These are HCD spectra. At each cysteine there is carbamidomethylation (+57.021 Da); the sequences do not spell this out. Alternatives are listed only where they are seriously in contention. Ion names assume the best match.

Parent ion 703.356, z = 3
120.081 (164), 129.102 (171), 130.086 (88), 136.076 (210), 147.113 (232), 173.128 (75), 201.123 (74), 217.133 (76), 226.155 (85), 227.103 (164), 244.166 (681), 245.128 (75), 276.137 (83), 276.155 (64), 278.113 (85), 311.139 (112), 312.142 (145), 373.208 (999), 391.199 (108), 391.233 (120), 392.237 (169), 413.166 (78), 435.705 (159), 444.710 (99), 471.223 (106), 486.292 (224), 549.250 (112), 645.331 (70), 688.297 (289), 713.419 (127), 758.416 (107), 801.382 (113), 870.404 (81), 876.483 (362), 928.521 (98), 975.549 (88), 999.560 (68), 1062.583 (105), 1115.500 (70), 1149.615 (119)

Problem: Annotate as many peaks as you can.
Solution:
129.102 y1-H2O
130.086 y1-NH3
136.076 immonium Y
147.113 y1
173.128 internal LS-CO
201.123 internal LS
226.155 internal KP
227.103 internal PE
276.137 b2
276.155 y2
278.113 internal YN
373.208 y3
391.199 internal YNL
413.166 internal PDAE
435.705 b8-H2O²⁺
444.710 b8²⁺
471.223 b9-H2O²⁺
486.292 y4
688.297 b6
713.419 y6
801.382 b7
870.404 b8-H2O
876.483 y7
975.549 y8
1062.583 y9
1115.500 b11-H2O
1149.615 y10

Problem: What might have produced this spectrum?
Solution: M(ox)KPDAELSASSVYNLLPEK
P(correct): 99%

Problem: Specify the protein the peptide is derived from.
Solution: Alpha-2-macroglobulin (A2M, P01023), residues 607 to 625.

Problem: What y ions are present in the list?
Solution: y1, y2, y3, y4, y6, y7, y8, y9 and y10.

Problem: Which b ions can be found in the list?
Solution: b2, b6, b7 and b8.

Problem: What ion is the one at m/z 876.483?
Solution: The peak at m/z 876.483 is the ion y7, which here means the last 7 residues (YNLLPEK), charge 1+.